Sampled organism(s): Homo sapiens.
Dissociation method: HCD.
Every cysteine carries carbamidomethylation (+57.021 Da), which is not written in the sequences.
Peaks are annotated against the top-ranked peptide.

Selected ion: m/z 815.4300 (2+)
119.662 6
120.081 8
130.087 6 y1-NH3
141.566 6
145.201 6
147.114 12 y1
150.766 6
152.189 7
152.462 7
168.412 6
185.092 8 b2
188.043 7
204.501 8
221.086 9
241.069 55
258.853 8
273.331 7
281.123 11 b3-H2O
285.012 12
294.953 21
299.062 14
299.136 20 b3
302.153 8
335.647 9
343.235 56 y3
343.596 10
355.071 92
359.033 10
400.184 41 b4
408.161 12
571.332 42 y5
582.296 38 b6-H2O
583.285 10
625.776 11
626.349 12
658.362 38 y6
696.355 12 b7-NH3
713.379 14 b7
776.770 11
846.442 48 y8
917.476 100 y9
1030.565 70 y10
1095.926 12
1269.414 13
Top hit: PSNTSLLATSSPMPVK
Probability: 99%
Mods: none
Elemental formula: C70H120N18O24S
Calculated mass: 1628.8444 Da
Cleavages seen: 10 of 15
Protein: Homeobox protein CDX-1 (CDX1, P47902)
Taxon: Homo sapiens
Observed mass: 1628.845 Da